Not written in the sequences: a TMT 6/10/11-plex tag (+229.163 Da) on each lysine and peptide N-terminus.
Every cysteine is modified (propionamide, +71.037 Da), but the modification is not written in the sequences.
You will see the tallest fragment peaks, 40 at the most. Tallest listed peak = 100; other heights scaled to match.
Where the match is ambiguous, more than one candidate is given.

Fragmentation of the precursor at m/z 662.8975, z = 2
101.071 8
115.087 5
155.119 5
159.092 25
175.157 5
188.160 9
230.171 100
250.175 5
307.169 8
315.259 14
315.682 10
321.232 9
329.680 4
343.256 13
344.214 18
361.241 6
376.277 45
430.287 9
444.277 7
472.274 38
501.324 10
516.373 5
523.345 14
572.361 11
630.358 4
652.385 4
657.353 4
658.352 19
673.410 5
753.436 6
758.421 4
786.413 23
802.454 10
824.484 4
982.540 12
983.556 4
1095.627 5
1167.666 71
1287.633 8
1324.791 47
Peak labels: 376.277: y1, 523.345: y2, 652.385: y3, 753.436: y4, 982.540: y7, 343.256: b1, 430.287: b2, 501.324: b3, 572.361: b4, 673.410: b5, 802.454: b6, 315.259: a1, 1324.791: parent, 230.171: whole tag
Peptide: ISAATEFK - almost certain, 99%
Precursor error: +0.0 ppm
Share of listed intensity explained: 49%
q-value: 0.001

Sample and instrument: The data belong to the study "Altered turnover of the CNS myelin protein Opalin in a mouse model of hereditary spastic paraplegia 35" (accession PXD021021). The sample was sourced from Mus musculus. Experimental condition: material: brain myelin; mixed conditions: wild type and FA2H knockout at 6, 13 and 17 months. Protein digestion was performed with trypsin. Recorded on LTQ Orbitrap Velos. The peak lists were processed by MaxQuant, which moves fragments of known charge to their 1+ m/z.